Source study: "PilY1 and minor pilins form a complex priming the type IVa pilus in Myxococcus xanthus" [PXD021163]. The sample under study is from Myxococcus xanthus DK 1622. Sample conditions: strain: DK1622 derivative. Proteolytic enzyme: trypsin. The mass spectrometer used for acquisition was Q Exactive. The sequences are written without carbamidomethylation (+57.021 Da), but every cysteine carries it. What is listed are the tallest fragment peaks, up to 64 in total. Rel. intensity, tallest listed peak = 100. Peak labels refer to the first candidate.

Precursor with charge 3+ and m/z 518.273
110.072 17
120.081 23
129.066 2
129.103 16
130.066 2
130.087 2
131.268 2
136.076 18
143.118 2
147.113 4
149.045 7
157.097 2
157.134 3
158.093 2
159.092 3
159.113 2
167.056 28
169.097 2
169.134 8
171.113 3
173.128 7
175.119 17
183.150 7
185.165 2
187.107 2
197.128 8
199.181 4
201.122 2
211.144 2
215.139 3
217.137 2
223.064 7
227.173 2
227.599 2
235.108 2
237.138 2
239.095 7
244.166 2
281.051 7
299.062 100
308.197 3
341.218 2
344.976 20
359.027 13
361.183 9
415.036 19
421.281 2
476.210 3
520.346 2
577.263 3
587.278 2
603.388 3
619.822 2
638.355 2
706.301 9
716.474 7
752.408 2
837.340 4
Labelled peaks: y1-NH3+ 158.093 | a2+ 169.134 | y1+ 175.119 | b2+ 197.128 | y3+ 361.183 | y4+ 476.210 | y5+ 577.263 | b6+ 603.388 | y6+ 706.301 | b7+ 716.474 | y7+ 837.340
Peptide matches:
1. VPVPPLLMETDADR: almost certain, 99%
Share of listed intensity explained: 17%; Bond coverage: 8 of 13; Observed mass: 1551.797 Da; Residues the ladder does not order: V1-P2, V3-L6, A12-D13